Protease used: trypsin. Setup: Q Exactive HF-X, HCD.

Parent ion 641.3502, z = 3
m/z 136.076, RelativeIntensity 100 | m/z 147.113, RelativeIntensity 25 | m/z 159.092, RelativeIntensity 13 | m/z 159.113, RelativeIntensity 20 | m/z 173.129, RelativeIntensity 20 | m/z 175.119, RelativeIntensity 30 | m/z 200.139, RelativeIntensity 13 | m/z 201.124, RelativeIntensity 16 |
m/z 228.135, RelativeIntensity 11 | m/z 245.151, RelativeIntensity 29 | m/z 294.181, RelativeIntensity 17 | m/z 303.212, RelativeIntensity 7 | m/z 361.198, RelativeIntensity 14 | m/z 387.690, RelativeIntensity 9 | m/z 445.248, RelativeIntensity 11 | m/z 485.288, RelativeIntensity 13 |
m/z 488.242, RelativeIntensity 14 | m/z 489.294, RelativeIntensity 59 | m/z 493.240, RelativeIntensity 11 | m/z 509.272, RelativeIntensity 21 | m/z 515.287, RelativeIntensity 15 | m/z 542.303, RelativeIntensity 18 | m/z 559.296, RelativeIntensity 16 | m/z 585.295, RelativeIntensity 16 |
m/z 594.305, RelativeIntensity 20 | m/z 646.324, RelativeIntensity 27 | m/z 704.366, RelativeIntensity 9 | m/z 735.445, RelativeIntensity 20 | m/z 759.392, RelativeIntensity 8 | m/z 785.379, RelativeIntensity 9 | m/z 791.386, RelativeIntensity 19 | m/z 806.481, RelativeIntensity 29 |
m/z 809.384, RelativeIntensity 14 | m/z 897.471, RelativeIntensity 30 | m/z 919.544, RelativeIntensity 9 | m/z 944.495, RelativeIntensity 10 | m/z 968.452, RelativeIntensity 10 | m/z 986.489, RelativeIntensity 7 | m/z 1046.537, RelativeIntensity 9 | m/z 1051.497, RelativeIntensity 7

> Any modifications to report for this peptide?
None.

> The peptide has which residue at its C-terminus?
K, lysine.

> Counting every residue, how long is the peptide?
The peptide is 17 residues long.

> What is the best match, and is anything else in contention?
{"KGTSREDQTLALLSQFK": "99%"}

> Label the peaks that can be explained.
147.113 [y1], 294.181 [y2], 387.690 [b7++], 493.240 [b9-H2O++], 509.272 [y4], 585.295 [b11-H2O++], 594.305 [b11++], 735.445 [y6], 806.481 [y7], 897.471 [y16++]

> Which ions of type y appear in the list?
y1, y2, y4, y6, y7 and y16.

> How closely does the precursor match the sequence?
The calculated value is m/z 641.3496, and the resulting error is +1.0 ppm.

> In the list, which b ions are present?
b7 and b11.

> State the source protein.
Spliceosome-associated protein CWC27 homolog (Cwc27, Q3TKY6), residues 374 to 390.